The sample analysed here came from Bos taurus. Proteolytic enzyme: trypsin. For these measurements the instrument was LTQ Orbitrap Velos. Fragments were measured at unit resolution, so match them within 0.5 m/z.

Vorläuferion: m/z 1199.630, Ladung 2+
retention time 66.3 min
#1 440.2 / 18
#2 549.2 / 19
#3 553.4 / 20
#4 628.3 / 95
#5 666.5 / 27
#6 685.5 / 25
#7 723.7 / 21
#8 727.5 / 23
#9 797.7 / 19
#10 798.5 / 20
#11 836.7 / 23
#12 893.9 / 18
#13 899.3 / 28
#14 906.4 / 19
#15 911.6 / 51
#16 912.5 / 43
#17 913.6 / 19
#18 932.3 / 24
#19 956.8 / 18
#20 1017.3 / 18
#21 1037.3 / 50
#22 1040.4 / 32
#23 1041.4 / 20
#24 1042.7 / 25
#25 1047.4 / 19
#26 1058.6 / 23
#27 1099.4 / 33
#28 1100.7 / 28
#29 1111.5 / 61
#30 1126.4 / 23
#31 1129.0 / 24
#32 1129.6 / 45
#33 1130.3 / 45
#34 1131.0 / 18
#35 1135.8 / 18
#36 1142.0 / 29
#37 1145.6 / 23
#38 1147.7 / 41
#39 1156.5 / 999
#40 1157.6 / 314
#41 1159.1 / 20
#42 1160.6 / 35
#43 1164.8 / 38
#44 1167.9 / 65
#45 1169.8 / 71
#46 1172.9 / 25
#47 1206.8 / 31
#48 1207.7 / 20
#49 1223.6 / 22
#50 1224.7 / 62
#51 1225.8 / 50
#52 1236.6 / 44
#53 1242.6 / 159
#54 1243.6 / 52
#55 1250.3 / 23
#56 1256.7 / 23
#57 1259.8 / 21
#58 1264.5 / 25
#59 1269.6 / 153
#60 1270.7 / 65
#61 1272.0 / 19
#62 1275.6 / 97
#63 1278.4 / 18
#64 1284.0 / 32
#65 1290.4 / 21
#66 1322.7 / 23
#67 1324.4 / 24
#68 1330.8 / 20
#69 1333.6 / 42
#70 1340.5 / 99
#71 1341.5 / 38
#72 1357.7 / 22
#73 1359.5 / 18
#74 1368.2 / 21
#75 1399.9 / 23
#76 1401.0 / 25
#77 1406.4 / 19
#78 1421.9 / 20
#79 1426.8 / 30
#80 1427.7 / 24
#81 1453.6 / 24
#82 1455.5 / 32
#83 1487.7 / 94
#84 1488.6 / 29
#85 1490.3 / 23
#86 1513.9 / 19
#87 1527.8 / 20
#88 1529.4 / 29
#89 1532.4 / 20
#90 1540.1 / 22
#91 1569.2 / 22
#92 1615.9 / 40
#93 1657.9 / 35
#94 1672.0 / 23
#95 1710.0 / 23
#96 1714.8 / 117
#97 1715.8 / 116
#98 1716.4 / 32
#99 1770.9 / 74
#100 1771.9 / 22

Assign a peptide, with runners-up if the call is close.
  ILVTGSIGGLM(ox)ALPFNAVYC(cam)ASK, 99%

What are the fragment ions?
628.3 y5 | 727.5 y6 | 1156.5 y10 | 1269.6 y11 | 1340.5 y12 | 1487.7 y13 | 1657.9 y15 | 1714.8 y16 | 911.6 b10 | 1058.6 b11 | 1129.6 b12 | 1242.6 b13 | 1672.0 b17 | 1770.9 b18 | 666.5 b7-H2O | 1111.5 b12-H2O | 1224.7 b13-H2O | 1157.6 y10 iso1 | 1225.8 b13-H2O iso1 | 1243.6 b13 iso1 | 1270.7 y11 iso1 | 1341.5 y12 iso1 | 1488.6 y13 iso1 | 1715.8 y16 iso1 | 1771.9 b18 iso1

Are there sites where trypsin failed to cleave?
No missed cleavages.

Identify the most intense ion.
m/z 1156.5 corresponds to y10, i.e. the last 10 residues (PFNAVYCASK), charge 1+.